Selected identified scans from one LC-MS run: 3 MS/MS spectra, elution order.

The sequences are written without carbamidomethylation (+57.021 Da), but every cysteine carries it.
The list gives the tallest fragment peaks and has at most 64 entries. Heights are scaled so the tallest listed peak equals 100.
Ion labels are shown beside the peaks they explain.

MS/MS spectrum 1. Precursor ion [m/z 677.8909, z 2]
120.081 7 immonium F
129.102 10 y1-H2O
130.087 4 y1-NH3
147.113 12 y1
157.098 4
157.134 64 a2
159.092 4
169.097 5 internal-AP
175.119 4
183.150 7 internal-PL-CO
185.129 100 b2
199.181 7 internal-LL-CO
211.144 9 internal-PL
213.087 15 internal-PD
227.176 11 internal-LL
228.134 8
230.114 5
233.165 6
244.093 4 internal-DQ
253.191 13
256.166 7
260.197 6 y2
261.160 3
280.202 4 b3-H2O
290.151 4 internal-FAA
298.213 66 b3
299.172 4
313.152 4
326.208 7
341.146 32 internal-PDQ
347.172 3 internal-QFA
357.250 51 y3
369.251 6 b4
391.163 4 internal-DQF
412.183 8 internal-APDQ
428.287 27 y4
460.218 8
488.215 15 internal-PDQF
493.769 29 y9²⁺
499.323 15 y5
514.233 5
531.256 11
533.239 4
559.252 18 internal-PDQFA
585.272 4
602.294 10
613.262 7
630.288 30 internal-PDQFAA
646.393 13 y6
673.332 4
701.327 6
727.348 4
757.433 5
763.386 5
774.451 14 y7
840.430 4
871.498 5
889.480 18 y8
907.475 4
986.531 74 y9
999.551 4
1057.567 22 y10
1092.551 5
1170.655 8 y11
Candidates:
1. ALLAPDQFAAPLK: very strong, 99%

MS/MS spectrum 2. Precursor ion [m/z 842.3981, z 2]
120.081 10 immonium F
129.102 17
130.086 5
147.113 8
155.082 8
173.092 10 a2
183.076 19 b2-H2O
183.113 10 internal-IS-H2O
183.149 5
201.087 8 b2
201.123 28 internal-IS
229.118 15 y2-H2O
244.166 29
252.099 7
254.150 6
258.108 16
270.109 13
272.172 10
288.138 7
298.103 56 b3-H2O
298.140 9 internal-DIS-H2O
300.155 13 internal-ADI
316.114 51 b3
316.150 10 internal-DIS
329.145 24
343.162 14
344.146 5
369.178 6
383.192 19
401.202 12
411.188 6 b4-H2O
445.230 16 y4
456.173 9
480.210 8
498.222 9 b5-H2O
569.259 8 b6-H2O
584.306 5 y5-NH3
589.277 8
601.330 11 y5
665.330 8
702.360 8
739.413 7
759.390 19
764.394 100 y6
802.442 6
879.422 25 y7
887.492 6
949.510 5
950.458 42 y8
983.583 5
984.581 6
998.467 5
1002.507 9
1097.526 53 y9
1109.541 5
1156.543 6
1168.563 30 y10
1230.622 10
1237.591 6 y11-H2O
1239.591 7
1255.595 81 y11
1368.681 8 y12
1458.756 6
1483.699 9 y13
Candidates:
1. EADISAFADYRPTEV: very strong, 99%

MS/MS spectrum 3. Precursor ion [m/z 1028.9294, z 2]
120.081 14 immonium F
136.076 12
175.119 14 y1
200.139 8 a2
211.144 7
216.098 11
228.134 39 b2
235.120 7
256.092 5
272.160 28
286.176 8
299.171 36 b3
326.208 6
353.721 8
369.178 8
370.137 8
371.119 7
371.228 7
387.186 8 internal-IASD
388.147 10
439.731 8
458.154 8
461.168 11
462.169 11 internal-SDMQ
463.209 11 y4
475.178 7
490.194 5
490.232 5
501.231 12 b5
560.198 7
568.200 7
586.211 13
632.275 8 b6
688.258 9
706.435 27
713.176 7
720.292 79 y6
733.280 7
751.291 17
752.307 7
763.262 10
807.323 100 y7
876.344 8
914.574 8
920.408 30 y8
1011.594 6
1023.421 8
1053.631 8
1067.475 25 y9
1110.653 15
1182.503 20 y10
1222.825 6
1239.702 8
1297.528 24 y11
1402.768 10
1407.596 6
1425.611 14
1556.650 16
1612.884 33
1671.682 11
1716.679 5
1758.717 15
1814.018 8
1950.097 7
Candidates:
1. (+43.01)-AIASDMQDDFISPCGACR: very strong, 99%
Looks chimeric with: TGIVMDSGDGVTHTVPIYEGYALPHAILR (3+), giving 272.160 [b3]; 371.228 [b4]; 706.435 [y6]; 1612.884 [y14]

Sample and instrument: Sample organism: Homo sapiens. Fragmentation was done with HCD.